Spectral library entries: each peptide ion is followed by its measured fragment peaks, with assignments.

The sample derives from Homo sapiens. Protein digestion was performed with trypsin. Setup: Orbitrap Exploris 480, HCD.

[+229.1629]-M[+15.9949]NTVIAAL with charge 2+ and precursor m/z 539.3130
110.071 26
115.087 14
120.081 26
132.102 28 y(1)
136.076 19
143.081 14
157.134 9
175.119 6
185.129 8 y(2)-H2O
203.139 22 y(2)
230.170 39 whole tag
248.181 12
273.648 14
274.142 10
282.654 11
287.647 26
296.652 35
323.183 8
332.187 4
337.180 6
346.187 5
376.276 28
377.207 5 b(1)
491.245 9 b(2)
519.810 14
528.297 16 b(3)-CH4SO
561.353 5
564.301 5 a(3)
574.287 12 b(3)-H2O
592.292 46 b(3)
599.373 11
627.367 33 b(4)-CH4SO
663.367 13 a(4)
673.346 5 b(4)-H2O
690.370 6
691.364 100 b(4)
740.449 20 b(5)-CH4SO
804.450 29 b(5)
811.488 14 b(6)-CH4SO
875.479 8 b(6)
Confidence in the match: 99%

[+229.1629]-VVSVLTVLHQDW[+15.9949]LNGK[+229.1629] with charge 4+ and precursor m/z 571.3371
110.071 72 Imm-H
146.060 10
158.060 9
175.086 54
230.170 37 whole tag
251.150 15 int LH
266.125 12 int HQ
301.244 10 a(1)
329.238 25 b(1)
376.275 30 y(1)
381.152 21 int HQD
405.768 8
428.307 20 b(2)
433.297 82 y(2)
494.236 9 int LHQD
497.327 21 b(3)-H2O
515.339 66 b(3)
530.313 31 y(3)-NH3
547.340 100 y(3)
558.307 14
586.411 12 a(4)
589.382 7 b(9)++
589.880 8 b(9)++ M+1
596.397 15 b(4)-H2O
614.407 65 b(4)
643.396 10 y(4)-NH3
653.909 8
660.428 11 y(4)
710.920 29 b(11)++
711.422 64
727.491 28 b(5)
798.461 9
810.529 20 b(6)-H2O
812.456 11
828.541 26 b(6)
909.602 16 b(7)-H2O
927.610 14 b(7)
928.606 16 b(7) M+1
1040.687 21 b(8)
1041.692 25 b(8) M+1
Confidence in the match: 90%

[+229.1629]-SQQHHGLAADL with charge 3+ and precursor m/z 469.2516
110.071 93 Imm-H
120.081 6
132.102 53 y(1)
187.108 6
195.087 14 int HG
201.123 14
212.093 5
223.083 6
229.119 5 y(2)-H2O
230.170 30 whole tag
247.129 18 y(2)
248.181 13
308.173 6 int HGL
330.519 13
341.695 6
355.695 8 b(4)++
376.276 9
379.207 5 int HGLA
410.224 25
424.222 30 b(5)++
438.738 6
443.728 6 b(6)-H2O++
445.261 11 b(2)
452.732 100 b(6)++
462.285 6
486.272 5
495.277 40
505.231 6
509.275 50 b(7)++
544.793 25 b(8)++
545.312 16
565.269 9
573.319 40 b(3)
574.315 10
590.349 5
626.365 6
637.827 6 b(10)++
682.383 24 a(4)
710.378 67 b(4)
748.308 9
Confidence in the match: 99%

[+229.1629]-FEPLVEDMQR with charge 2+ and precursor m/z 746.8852
110.071 40
120.081 35 Imm-F
136.076 21
175.119 51 y(1)
181.098 14
226.118 13
230.170 100 whole tag
248.180 24
286.152 12 y(2)-NH3
310.213 8 int PLV
349.245 16 a(1)
376.276 30
377.236 32 b(1)
434.216 54 y(3)
473.305 12
478.290 26 a(2)
479.286 9
506.281 55 b(2)
549.248 15 y(4)
572.361 35
603.335 10 b(3)
620.327 8
685.410 10
716.410 23 b(4)
717.420 26
797.470 10 b(5)-H2O
815.483 8 b(5)
816.494 13
896.540 8
987.497 25 y(8)
988.495 62
1059.556 16 b(7)
1060.559 30
1117.542 13
1264.616 9
1319.629 14
1335.628 15
1336.645 43
1338.646 34
1339.657 35
Confidence in the match: 99%

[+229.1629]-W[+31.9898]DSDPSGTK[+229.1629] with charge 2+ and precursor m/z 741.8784
110.071 27
175.119 26
227.855 15
230.170 96 whole tag
280.967 14
301.246 15
376.275 22 y(1)
448.239 40 b(1)
534.349 17 y(3)
563.265 34 b(2)
710.877 29
718.433 57 y(5)
719.430 100
733.874 34
765.324 42 b(4)
766.333 61
768.345 14
1037.519 20
1255.605 17
1266.620 15
1327.636 29
1329.632 24
1330.669 19
Confidence in the match: 90%

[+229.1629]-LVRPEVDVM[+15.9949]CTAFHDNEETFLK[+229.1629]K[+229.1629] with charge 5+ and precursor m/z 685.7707
110.071 100 Imm-H
120.081 62 Imm-F
175.144 15
230.170 48 whole tag
246.076 12
248.180 18
253.092 14 int HD
317.219 26
376.275 62 y(1)
423.812 13 y(3)++
473.329 12
475.343 18
497.346 13 y(4)++
519.810 40 b(7)++
547.875 22 y(5)++
555.342 15
569.342 26 b(8)++
573.656 33 y(10)+++
612.395 23 y(6)++
612.888 19
653.366 24
669.569 14
669.765 18
672.969 14 p-CH4SO^5
673.173 29 p-CH4SO^5 M+1
673.369 12 p-CH4SO^5 M+2
673.573 13 p-CH4SO^5 M+3
676.911 16 y(7)++
677.415 19 y(7)++ M+1
680.032 24 y(13)+++
697.409 16
733.931 42 y(8)++
739.413 15
742.874 15
748.414 21
780.410 14 b(12)++
791.447 57 y(9)++
812.930 15
859.985 17 y(10)++
869.924 30
Confidence in the match: 98%